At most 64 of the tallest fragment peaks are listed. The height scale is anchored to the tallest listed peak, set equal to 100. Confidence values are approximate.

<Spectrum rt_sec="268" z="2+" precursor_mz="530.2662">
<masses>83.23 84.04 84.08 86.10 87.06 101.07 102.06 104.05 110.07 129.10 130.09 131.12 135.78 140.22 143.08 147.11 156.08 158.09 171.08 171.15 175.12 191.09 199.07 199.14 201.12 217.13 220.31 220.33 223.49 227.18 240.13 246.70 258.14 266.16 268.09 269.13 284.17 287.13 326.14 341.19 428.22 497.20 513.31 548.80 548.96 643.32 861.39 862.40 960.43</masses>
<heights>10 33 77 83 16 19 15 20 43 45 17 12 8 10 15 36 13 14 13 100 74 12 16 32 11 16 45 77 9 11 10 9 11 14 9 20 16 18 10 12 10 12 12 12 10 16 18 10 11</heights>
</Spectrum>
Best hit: VVSMNTSGHK
Confidence in the match: near certain
Modified residues: none
Chemical formula: C43H74N14O15S
Monoisotopic mass: 1058.5179 Da
Error: -0.0 ppm
Cleavages seen: 6 of 9
Protein's organism: Saccharomyces cerevisiae
What each peak is: {"Imm-K-NH3": 84.08, "Imm-N": 87.06, "Imm-M": 104.05, "Imm-H": 110.07, "y1-H2O": 129.10, "y1-NH3": 130.09, "y1": 147.11, "a2": 171.15, "b2": 199.14, "y2-H2O": 266.16, "y2": 284.17, "y3": 341.19, "y4": 428.22, "y6": 643.32, "y8": 861.39}

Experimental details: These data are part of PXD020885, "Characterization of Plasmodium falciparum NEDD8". Sampled organism(s): Saccharomyces cerevisiae. Recorded for this sample: strain: BY4741; material: anti-HA immunoprecipitate of cell lysate; genotype: rub1 deletion expressing HA-tagged P. falciparum NEDD8; treatment: anti-HA immunoprecipitation; medium: YPD; extract: in-gel tryptic digest. Proteolysis: trypsin. For these measurements the instrument was Q Exactive HF and fragmentation was done by HCD.